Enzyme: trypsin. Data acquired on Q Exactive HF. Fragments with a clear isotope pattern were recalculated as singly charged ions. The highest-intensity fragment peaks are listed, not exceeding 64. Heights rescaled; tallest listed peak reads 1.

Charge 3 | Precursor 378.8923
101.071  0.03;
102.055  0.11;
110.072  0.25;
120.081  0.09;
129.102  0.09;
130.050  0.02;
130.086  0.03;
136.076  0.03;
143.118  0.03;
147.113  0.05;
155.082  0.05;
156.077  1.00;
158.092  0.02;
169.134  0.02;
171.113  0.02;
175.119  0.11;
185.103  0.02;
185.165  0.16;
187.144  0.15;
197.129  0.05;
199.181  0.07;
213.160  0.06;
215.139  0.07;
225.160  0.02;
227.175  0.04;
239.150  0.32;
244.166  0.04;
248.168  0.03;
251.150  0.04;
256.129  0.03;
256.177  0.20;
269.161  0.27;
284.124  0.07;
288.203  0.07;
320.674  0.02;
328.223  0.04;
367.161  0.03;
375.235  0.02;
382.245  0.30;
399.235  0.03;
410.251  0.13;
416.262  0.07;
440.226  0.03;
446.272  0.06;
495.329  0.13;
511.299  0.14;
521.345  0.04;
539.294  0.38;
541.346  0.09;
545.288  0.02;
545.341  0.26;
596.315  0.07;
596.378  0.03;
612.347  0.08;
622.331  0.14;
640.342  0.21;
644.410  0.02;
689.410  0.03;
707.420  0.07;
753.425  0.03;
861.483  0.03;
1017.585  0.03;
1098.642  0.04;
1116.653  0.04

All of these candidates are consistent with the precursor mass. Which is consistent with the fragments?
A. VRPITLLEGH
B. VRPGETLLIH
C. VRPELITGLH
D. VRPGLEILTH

Answer: B, VRPGETLLIH. Looking at matched b and y ions, we get 2 for A, 12 for B, 3 for C and 4 for D.

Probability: 99%
Annotated peaks:
m/z 102.055: E immonium
m/z 110.072: H immonium
m/z 120.081: b2-NH3 2+
m/z 155.082: internal PG
m/z 156.077: y1
m/z 187.144: internal TL-CO
m/z 197.129: internal TL-H2O
m/z 199.181: internal LL-CO
m/z 215.139: internal TL
m/z 227.175: internal LL
m/z 239.150: b2-NH3
m/z 248.168: y4 2+
m/z 251.150: y2-H2O
m/z 256.177: b2
m/z 269.161: y2
m/z 284.124: internal PGE
m/z 320.674: b6 2+
m/z 328.223: internal TLL
m/z 382.245: y3
m/z 410.251: b4
m/z 440.226: internal RPGE
m/z 495.329: y4
m/z 511.299: a5
m/z 539.294: b5
m/z 596.378: y5
m/z 612.347: a6
m/z 622.331: b6-H2O
m/z 640.342: b6
m/z 753.425: b7
m/z 861.483: y8-H2O
m/z 1017.585: y9-H2O